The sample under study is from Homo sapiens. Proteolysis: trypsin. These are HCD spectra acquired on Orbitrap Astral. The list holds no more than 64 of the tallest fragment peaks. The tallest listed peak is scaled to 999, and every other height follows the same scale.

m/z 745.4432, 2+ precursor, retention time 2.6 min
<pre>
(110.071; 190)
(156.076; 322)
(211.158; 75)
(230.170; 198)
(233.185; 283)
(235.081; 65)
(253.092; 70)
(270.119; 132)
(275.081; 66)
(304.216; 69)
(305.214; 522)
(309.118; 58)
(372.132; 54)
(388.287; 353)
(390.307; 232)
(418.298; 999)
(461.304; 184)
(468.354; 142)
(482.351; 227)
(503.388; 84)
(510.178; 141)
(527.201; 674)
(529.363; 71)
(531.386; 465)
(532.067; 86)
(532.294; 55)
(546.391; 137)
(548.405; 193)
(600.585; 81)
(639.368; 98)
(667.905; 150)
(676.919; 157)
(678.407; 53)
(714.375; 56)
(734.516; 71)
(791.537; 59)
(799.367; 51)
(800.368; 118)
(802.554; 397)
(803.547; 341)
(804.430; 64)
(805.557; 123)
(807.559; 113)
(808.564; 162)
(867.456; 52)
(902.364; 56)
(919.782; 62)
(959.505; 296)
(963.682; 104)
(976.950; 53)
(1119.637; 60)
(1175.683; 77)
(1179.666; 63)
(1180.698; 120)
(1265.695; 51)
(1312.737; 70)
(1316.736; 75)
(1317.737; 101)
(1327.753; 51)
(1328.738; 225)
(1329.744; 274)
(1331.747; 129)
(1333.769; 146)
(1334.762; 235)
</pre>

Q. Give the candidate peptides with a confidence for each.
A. (+304.21)-IIK(+304.21)PC(+57.02)NH, 0.90

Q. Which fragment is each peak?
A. 110.071 is imm. H; 156.076 is y1; 253.092 is y2-NH3; 270.119 is y2; 305.214 is cleaved tag; 372.132 is int(PC(+57.02)N); 390.307 is a1; 418.298 is b1; 503.388 is a2; 510.178 is y4-NH3; 527.201 is y4; 531.386 is b2; 667.905 is b6²⁺; 804.430 is int(K(+304.21)PC(+57.02)N); 959.505 is y5; 963.682 is b3

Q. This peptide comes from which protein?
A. Glutamate dehydrogenase 2, mitochondrial (GLUD2, P49448), residues 108 to 114; number of other genes with the same peptide: 1.

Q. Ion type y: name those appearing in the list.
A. y1, y2, y4 and y5.

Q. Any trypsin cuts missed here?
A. Missed sites: 0.

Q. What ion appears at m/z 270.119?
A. m/z 270.119 is identified as y2, representing the last 2 residues (NH), charge 1+.